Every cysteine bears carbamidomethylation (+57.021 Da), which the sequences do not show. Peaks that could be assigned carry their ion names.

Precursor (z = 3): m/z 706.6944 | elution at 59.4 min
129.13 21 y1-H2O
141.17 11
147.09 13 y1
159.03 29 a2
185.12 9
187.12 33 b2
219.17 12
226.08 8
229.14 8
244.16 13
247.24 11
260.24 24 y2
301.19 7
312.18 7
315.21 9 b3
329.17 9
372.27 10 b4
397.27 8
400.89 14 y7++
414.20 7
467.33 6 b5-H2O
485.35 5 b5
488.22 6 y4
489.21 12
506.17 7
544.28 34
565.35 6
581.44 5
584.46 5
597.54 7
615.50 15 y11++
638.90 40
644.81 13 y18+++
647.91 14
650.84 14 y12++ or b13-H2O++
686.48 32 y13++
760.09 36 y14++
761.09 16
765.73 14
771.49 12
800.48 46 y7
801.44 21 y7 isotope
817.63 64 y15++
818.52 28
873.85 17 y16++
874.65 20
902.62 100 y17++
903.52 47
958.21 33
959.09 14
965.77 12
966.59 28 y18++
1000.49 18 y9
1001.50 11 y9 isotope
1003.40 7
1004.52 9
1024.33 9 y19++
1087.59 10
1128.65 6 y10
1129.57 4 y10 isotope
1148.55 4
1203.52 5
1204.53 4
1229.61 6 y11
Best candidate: ADQGLDFAATKAEPSQLDIK, very strong, 99%
Modified residues: none; Molecular formula: C92H148N24O33; Calculated mass: 2117.0641 Da; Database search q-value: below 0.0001; Taxon: Mus musculus; Order not fixed by the main ion series: A12-E13, P14-Q16, L17-D18

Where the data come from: The sample material stems from Mus musculus. Conditions of this sample: strain: Swiss; material: brain synaptic membrane fraction; time: postnatal day 15; extract: immunoprecipitation, on-bead tryptic digest. The sample was digested using trypsin. Instrument: Orbitrap Fusion Lumos; fragmentation: HCD. Expect fragment mass errors of up to 0.5 m/z.